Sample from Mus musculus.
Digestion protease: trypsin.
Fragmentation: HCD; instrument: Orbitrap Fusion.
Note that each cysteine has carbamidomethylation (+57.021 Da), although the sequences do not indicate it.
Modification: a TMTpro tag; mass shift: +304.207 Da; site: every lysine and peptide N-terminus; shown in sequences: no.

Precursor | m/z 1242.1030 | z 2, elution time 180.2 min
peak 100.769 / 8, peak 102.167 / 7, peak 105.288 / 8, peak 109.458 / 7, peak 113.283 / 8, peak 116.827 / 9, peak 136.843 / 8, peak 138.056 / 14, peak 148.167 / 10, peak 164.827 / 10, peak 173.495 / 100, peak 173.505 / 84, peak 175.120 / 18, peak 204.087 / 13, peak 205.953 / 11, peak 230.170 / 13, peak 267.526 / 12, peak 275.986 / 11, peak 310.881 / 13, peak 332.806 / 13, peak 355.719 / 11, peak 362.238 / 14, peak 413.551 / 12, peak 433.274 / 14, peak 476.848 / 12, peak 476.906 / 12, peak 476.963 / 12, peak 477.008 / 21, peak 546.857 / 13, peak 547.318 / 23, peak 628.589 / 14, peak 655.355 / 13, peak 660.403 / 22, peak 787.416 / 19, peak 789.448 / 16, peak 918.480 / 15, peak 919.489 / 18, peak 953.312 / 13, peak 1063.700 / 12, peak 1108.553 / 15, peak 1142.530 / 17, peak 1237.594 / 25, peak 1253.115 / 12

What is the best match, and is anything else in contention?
{"GANLEEVNDEGYTPLMEAAR": 0.99}

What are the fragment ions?
y1 (175.120) | b1 (362.238) | b2 (433.274) | b3 (547.318) | b4 (660.403) | y7 (787.416) | b5 (789.448) | y10 (1108.553) | y11 (1237.594)

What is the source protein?
Ankyrin repeat and KH domain containing 1 (Ankhd1, E9PUR0), residues 464 to 483 (not unique: other genes encoding it, 1).

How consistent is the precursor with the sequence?
Calc. m/z 1242.1058, error -2.3 ppm.

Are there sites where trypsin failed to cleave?
No, none.

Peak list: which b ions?
b1, b2, b3, b4 and b5.